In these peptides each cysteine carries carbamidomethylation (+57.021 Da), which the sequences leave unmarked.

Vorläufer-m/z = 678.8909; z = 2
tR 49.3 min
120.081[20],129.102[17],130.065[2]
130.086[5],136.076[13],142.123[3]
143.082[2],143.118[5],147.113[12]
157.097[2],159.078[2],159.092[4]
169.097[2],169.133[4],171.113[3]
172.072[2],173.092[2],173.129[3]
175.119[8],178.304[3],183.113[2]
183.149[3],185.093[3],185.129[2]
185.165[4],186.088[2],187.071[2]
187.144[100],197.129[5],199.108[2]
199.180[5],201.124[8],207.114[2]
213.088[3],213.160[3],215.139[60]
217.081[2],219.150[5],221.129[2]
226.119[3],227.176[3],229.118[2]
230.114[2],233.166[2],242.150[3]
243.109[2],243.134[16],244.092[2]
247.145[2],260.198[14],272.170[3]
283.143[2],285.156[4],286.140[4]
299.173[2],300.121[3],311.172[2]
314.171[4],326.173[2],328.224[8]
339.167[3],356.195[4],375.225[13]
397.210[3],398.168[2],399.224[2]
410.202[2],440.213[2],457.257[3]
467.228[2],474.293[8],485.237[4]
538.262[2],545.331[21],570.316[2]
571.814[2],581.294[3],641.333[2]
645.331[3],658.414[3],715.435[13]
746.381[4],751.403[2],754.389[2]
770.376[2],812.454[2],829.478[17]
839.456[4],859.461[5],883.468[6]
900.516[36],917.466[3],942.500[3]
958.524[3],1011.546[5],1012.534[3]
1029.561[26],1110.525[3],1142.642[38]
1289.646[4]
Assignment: TILEANGIAVDLK, probability 99%
Monoisotopic mass: 1355.7660 Da
Precursor error: +0.9 ppm
Intensity explained: 70%
Bonds covered: 11 of 12
Precursor neutral mass: 1355.767 Da
Ions assigned: 187.144 -> a2; 215.139 -> b2; 1142.642 -> y11; 900.516 -> y9; 1029.561 -> y10; 545.331 -> y5; 829.478 -> y8; 129.102 -> y1-H2O; 243.134 -> int LE; 260.198 -> y2; 715.435 -> y7; 375.225 -> y3; 147.113 -> y1; 474.293 -> y4; 328.224 -> b3; 201.124 -> int DL-CO; 1011.546 -> y10-H2O; 130.086 -> y1-NH3; 197.129 -> b2-H2O; 143.118 -> int GI-CO; 199.180 -> int IL-CO; 286.140 -> int AVD; 285.156 -> int NGI; 314.171 -> int LEA; 356.195 -> int ANGI; 227.176 -> int IL; 658.414 -> y6; 171.113 -> int GI; 1012.534 -> y10-NH3; 242.150 -> int GIA; 185.129 -> int IA; 812.454 -> b8; 186.088 -> int AN; 399.224 -> int IAVD; 243.109 -> int ANG; 229.118 -> int DL; 172.072 -> int NG

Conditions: Metaproteomic survey of the coral holobiont in nine reef-building coral species sampled as apparently healthy colonies or colonies with Stony Coral Tissue Loss Disease (SCTLD), to find molecular traits of disease progression shared across species. The runs here cover six species. Sample details: organism: Dichocoenia stokesii; material: coral nubbin (tissue with skeleton). Cleavage enzyme: trypsin. Acquisition was done on Orbitrap Fusion Lumos.